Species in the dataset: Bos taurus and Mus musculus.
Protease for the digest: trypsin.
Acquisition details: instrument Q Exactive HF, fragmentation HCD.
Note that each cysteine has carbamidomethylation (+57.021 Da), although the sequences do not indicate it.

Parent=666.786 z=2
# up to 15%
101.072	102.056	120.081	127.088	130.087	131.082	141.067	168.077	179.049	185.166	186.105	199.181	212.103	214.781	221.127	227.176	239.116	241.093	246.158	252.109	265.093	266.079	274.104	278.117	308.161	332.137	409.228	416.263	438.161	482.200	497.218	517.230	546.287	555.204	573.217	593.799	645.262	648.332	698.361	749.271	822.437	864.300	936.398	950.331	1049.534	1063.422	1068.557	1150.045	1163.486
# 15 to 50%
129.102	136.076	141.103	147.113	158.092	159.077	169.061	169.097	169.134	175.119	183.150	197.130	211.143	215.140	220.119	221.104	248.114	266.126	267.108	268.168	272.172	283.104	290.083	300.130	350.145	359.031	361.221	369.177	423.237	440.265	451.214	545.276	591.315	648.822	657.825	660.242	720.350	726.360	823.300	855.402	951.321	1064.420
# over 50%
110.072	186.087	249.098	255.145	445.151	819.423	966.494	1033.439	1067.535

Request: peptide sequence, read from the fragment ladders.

From precursor m/z 666.786 and charge 2+, the neutral mass comes to 1331.557 Da.

y ladder, read from the C-terminal end, beginning with water plus a proton (19.018):
y1 179.049: +160.031 = C(+57.02)
y3 445.151: +266.102 = a gap, perhaps E + H
y4 573.217: +128.066 = Q
y5 660.242: +87.025 = S
y6 823.300: +163.058 = Y
y7 936.398: +113.098 = L/I
y8 1033.439: +97.041 = P
MH+ exceeds the last y ion by 299.13, corresponding to a stretch of undetermined residues

In the b series, reading runs from the N-terminus and begins at a proton (1.007):
b2 186.087: +185.080 = a gap, perhaps A + N, or G + Q
b3 300.130: +114.043 = N

The steps fix [185.080]NPLYSQ[266.102]C, where a mass stands for residues that they leave open. L = Leu or Ile.

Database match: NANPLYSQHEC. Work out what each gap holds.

Gap 185.080 -> NA (185.080)
Gap 266.102 -> HE (266.102)
Peptide mass: 1331.556 Da (calculated).

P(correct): 99%
Ion assignments:
mz,ion
101.072,immonium Q
102.056,immonium E
110.072,immonium H
136.076,immonium Y
158.092,a2
168.077,b2-H2O
169.061,b2-NH3
179.049,y1
186.087,b2
283.104,b3-NH3
290.083,y2-H2O
300.130,b3
445.151,y3
482.200,internal-SQHE
517.230,y8++
555.204,y4-H2O
573.217,y4
660.242,y5
726.360,internal-PLYSQH
823.300,y6
936.398,y7
1033.439,y8